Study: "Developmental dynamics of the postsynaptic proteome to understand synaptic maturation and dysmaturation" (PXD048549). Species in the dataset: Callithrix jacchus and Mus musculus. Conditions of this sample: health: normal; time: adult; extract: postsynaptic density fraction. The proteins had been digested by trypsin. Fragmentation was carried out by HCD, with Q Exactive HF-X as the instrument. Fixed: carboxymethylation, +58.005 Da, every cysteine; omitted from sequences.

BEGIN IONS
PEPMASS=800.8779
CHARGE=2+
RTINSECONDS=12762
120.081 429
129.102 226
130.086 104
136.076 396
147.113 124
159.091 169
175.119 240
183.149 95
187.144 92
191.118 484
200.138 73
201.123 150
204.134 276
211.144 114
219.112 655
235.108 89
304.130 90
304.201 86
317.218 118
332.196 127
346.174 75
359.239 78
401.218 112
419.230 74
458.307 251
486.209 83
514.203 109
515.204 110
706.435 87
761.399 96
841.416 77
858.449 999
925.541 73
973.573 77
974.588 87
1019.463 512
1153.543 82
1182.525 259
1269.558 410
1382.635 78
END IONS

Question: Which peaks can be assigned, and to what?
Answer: y1 +R = 175.119; y3 +AL = 359.239; y4 +V = 458.307; y7 +GMD = 761.399; y8 +P = 858.449; y9 +C = 1019.463; y10 +Y = 1182.525; y11 +S = 1269.558; y12 +L = 1382.635; b2 +AF = 219.112; b3 +L = 332.196; b4 +S = 419.230; y8-NH3 = 841.416; b4-H2O = 401.218; a2 = 191.118; a3 = 304.201; LS internal = 201.123; immonium F = 120.081; immonium Y = 136.076

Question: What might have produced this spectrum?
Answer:
1. AFLSYCPGMDVALR (prob. 99%)

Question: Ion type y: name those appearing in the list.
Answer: y1, y3, y4, y7, y8, y9, y10, y11 and y12.

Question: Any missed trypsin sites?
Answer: Count: 0.

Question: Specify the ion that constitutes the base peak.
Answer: What appears at m/z 858.449 is y8, namely the last 8 residues (PGMDVALR), charge 1+.

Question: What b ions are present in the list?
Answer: b2, b3 and b4.